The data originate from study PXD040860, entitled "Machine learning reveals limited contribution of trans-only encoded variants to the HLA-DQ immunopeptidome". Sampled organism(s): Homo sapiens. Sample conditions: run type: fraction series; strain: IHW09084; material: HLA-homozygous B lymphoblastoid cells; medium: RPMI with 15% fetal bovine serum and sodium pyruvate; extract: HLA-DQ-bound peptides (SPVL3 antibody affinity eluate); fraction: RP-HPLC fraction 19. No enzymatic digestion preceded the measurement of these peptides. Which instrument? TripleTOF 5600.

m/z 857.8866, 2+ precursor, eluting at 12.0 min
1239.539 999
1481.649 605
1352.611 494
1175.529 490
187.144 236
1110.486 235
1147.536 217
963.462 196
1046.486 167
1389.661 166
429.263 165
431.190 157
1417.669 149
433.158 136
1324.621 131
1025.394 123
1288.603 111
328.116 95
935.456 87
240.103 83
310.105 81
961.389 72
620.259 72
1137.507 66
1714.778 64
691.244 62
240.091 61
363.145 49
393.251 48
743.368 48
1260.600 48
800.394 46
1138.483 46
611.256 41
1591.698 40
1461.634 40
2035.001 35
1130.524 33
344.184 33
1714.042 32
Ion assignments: 363.145 (y3); 344.184 (b3); 743.368 (b6); 800.394 (b7); 963.462 (b8); 1110.486 (b9); 1239.539 (b10); 620.259 (b10^2+); 1352.611 (b11); 1481.649 (b12); 1046.486 (b9-CH4SO); 1175.529 (b10-CH4SO); 611.256 (b10-H2O^2+); 1591.698 (b13-H2O); 187.144 (a2); 935.456 (a8); 1324.621 (a11)
Sequence: TLEENRGYM(+15.99)EIEQS
Probability correct: 0.99
Lower-ranked matches: none
Modifications: oxidation on M9; Precursor mass error: +4.1 ppm; Explained intensity: 66%; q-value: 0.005; Protein match: Keratinocyte-associated transmembrane protein 2 (KCT2, Q8NC54); Residues: 168-181; Residues whose order the peaks leave open: T1-E3, E4-R6, Q13-S14